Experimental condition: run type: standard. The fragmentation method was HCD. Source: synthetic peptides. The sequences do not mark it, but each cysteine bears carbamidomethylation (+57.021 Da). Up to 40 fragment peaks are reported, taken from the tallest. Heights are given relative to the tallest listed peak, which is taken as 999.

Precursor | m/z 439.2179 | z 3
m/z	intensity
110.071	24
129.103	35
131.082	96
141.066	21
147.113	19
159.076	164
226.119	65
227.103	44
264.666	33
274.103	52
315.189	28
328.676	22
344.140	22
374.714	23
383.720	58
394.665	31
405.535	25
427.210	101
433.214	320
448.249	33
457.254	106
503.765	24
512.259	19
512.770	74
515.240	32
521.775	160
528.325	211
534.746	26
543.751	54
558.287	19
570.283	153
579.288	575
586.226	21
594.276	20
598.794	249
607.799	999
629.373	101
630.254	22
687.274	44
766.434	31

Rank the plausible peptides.
TGDEFHTPQRK - confident

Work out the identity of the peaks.
110.071 (imm. H), 129.103 (y(1)-18), 131.082 (a(2)), 141.066 (b(2)-18), 147.113 (y(1)), 159.076 (b(2)), 226.119 (PQ internal), 264.666 (y(4)^2+), 274.103 (b(3)), 315.189 (y(5)^2+), 344.140 (b(6)^2+), 374.714 (y(6)-18^2+), 383.720 (y(6)^2+), 394.665 (b(7)^2+), 405.535 (y(10)^3+), 433.214 (p-18^3+), 448.249 (y(7)-18^2+), 457.254 (y(7)^2+), 512.770 (y(8)-18^2+), 521.775 (y(8)^2+), 528.325 (y(4)), 570.283 (y(9)-18^2+), 579.288 (y(9)^2+), 598.794 (y(10)-18^2+), 607.799 (y(10)^2+), 629.373 (y(5)), 687.274 (b(6)), 766.434 (y(6))